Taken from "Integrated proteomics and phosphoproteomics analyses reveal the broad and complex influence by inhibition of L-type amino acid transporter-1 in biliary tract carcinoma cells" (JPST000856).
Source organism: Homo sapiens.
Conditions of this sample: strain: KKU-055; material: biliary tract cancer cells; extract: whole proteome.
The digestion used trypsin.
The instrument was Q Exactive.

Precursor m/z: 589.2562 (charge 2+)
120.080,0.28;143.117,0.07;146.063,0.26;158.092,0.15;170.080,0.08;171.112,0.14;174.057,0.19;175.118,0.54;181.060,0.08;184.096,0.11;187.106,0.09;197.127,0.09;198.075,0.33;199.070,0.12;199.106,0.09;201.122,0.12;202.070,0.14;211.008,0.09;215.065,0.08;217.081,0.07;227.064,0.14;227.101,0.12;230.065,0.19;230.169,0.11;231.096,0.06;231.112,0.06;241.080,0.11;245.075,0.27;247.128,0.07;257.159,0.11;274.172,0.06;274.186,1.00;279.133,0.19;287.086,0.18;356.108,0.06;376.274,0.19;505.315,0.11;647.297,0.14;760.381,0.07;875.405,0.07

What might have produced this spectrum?
[Acetyl]-MEDLEEDVR
Posterior probability: 99%

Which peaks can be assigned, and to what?
146.063 → a1
158.092 → y1-NH3
174.057 → b1
175.118 → y1
257.159 → y2-NH3
274.186 → y2
647.297 → y5
760.381 → y6
875.405 → y7

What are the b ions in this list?
b1.

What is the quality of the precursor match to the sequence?
With a calculated m/z of 589.2557, the error comes to +0.8 ppm.

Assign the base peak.
Ion y2 is the peak at m/z 274.186: the last 2 residues (VR), charge 1+.

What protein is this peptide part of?
Proline/serine-rich coiled-coil protein 1 (PSRC1, Q6PGN9), residues 1 to 9.